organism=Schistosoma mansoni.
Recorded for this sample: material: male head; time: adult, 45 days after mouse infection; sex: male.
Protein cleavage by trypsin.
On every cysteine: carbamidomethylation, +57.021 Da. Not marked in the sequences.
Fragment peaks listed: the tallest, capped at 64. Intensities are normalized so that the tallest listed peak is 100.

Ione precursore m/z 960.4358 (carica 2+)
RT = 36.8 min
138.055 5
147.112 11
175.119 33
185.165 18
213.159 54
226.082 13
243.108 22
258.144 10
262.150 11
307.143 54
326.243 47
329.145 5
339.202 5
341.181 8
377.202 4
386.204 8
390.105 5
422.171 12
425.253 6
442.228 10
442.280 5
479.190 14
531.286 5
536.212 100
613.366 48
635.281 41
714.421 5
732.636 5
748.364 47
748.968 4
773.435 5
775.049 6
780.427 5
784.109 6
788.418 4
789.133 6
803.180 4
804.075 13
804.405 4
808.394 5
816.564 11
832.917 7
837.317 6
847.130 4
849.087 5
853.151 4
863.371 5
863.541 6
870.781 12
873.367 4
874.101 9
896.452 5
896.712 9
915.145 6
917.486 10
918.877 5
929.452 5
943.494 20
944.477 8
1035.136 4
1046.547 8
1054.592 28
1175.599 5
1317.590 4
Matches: {"NQMM[+15.9949]DTEPDKTPLQQK": 0.60, "NQM[+15.9949]MDTEPDKTPLQQK": 0.30}
Too few site-determining ions to place the modification firmly.
Peak identities, assuming the first:
138.055 5 unassigned
147.112 11 y1
175.119 33 unassigned
185.165 18 unassigned
213.159 54 unassigned
226.082 13 b2-NH3
243.108 22 b2
258.144 10 y2-NH3
262.150 11 unassigned
307.143 54 unassigned
326.243 47 unassigned
329.145 5 unassigned
339.202 5 unassigned
341.181 8 unassigned
377.202 4 unassigned
386.204 8 y3-NH3
390.105 5 unassigned
422.171 12 unassigned
425.253 6 unassigned
442.228 10 unassigned
442.280 5 unassigned
479.190 14 unassigned
531.286 5 unassigned
536.212 100 unassigned
613.366 48 y5
635.281 41 unassigned
714.421 5 unassigned
732.636 5 unassigned
748.364 47 unassigned
748.968 4 unassigned
773.435 5 unassigned
775.049 6 unassigned
780.427 5 unassigned
784.109 6 unassigned
788.418 4 unassigned
789.133 6 unassigned
803.180 4 unassigned
804.075 13 unassigned
804.405 4 unassigned
808.394 5 unassigned
816.564 11 unassigned
832.917 7 unassigned
837.317 6 unassigned
847.130 4 unassigned
849.087 5 unassigned
853.151 4 unassigned
863.371 5 unassigned
863.541 6 unassigned
870.781 12 unassigned
873.367 4 unassigned
874.101 9 unassigned
896.452 5 unassigned
896.712 9 unassigned
915.145 6 unassigned
917.486 10 unassigned
918.877 5 unassigned
929.452 5 unassigned
943.494 20 unassigned
944.477 8 unassigned
1035.136 4 unassigned
1046.547 8 unassigned
1054.592 28 y9
1175.599 5 unassigned
1317.590 4 unassigned